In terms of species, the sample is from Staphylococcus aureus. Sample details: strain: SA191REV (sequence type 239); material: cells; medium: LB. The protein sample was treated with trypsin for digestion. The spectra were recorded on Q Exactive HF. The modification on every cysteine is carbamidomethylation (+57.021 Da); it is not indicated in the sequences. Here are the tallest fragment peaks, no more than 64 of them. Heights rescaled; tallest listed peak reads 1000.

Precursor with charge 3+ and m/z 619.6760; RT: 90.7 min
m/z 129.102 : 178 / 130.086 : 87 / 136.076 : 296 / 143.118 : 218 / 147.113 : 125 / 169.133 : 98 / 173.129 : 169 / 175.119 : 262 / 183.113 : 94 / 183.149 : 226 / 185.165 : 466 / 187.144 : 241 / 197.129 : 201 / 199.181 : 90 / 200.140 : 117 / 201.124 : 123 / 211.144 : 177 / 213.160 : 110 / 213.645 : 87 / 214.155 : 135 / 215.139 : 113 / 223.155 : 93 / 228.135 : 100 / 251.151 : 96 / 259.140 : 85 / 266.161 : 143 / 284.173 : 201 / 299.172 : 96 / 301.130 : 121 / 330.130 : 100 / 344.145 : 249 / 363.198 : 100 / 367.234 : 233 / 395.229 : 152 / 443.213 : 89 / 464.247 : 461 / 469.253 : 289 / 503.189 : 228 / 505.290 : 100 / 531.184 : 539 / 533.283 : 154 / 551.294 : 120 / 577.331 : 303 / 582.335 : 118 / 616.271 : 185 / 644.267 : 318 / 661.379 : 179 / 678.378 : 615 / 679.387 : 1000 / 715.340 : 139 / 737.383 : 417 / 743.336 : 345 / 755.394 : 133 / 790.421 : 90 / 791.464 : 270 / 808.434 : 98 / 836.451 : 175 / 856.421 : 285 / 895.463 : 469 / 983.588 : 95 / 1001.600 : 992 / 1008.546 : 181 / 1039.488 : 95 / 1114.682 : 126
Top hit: VIDDYHIPIITITSTR [confident, 99%]
Modifications: none; Molecular formula: C84H137N21O26; Error: +1.0 ppm; Share of listed intensity explained: 42%; Backbone bonds with an ion: 10 of 15; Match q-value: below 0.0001
Marked peaks: 136.076 imm. Y, 175.119 y1, 185.165 a2, 213.160 b2, 259.140 y2-NH3, 344.145 int(IDD), 363.198 y3, 443.213 b4, 464.247 y4, 531.184 int(DDYH), 577.331 y5, 678.378 y6, 715.340 a6, 743.336 b6, 791.464 y7, 856.421 b7, 983.588 y9-H2O, 1001.600 y9, 1114.682 y10